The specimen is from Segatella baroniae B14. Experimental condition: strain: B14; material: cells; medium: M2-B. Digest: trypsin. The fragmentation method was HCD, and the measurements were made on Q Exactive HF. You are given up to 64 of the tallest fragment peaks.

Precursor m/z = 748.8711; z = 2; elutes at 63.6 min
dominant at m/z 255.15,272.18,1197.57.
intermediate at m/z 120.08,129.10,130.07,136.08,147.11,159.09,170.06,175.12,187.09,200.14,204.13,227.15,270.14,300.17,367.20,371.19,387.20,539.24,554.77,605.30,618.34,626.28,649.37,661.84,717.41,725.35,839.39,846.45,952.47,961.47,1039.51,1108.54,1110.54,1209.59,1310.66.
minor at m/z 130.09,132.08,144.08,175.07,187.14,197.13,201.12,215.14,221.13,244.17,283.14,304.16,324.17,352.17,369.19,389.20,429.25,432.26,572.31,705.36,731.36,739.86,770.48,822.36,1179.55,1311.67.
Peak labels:
y1: 147.11
y2: 204.13
y3: 367.20
y5: 539.24
y6: 626.28
y7: 725.35
y8: 839.39
y9: 952.47
y10: 1039.51
y11: 1110.54
y12: 1197.57
y13: 1310.66
b2: 300.17
b3: 387.20
y1-H2O: 129.10
y1-NH3: 130.09
y8-NH3: 822.36
b3-H2O: 369.19
a2: 272.18
precursor-H2O(2+): 739.86
int(LS): 201.12
imm. Y: 136.08
imm. W: 159.09
What it could be:
1. WLSASLNVSGDYGK | 0.99
Modified residues: none
Matched intensity: 51%
Bonds covered: 12 of 13
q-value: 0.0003
Source protein: TonB-dependent receptor, plug (PBR_1734, D8DW13)
Probable co-eluting peptide: SSLTFDEVWKER, charge 2, m/z 748.87; its peaks: b2 175.07, y1 175.12, b4 389.20, y3 432.26, y4 618.34, y5 717.41, y6 846.45, y7 961.47, y8 1108.54, y9 1209.59